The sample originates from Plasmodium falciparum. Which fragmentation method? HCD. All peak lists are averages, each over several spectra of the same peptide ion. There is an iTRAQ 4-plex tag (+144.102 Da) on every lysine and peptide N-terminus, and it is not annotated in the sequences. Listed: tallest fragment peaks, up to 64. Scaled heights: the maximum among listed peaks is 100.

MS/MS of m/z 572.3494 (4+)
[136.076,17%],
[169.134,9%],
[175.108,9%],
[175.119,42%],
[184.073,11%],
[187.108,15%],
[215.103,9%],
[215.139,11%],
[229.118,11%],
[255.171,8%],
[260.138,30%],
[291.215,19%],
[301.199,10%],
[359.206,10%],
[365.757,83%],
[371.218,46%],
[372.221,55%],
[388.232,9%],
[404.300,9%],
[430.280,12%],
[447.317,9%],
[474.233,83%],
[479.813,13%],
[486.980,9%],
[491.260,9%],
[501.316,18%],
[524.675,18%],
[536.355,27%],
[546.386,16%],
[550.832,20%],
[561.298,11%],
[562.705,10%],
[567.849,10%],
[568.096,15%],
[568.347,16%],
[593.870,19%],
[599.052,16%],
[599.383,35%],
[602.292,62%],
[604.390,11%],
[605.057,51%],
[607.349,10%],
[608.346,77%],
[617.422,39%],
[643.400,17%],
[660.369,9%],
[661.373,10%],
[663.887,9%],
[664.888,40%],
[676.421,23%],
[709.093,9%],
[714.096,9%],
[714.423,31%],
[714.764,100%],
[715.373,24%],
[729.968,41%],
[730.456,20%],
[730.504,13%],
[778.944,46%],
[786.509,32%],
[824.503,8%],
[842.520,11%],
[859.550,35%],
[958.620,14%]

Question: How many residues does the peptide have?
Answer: 16 amino acid residues.

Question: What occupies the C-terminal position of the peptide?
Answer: R, arginine.

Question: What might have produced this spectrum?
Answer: DVDQIIKDLVEIAVKR
Chance of being right: 99%

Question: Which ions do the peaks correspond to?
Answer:
- 175.119: y1
- 447.317: y2
- 546.386: y3
- 617.422: y4
- 730.504: y5
- 365.757: y5++
- 859.550: y6
- 430.280: y6++
- 958.620: y7
- 479.813: y7++
- 536.355: y8++
- 593.870: y9++
- 729.968: y10++
- 486.980: y10+++
- 786.509: y11++
- 524.675: y11+++
- 605.057: y13+++
- 643.400: y14+++
- 676.421: y15+++
- 260.138: b1
- 359.206: b2
- 474.233: b3
- 602.292: b4
- 715.373: b5
- 550.832: b7++
- 608.346: b8++
- 664.888: b9++
- 714.423: b10++
- 778.944: b11++
- 842.520: y6-NH3
- 567.849: parent-H2O++++
- 568.096: parent-NH3++++
- 187.108: VD-CO internal
- 215.103: VD internal
- 229.118: DL internal
- 388.232: KD internal
- 501.316: IKD internal
- 568.347: parent-NH3++++ iso1

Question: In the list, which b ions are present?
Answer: b1, b2, b3, b4, b5, b7, b8, b9, b10 and b11.

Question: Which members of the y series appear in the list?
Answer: y1, y2, y3, y4, y5, y6, y7, y8, y9, y10, y11, y13, y14 and y15.

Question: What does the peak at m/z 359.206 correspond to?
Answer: The ion observed at m/z 359.206 is b2. It represents the first 2 residues (DV), charge 1+.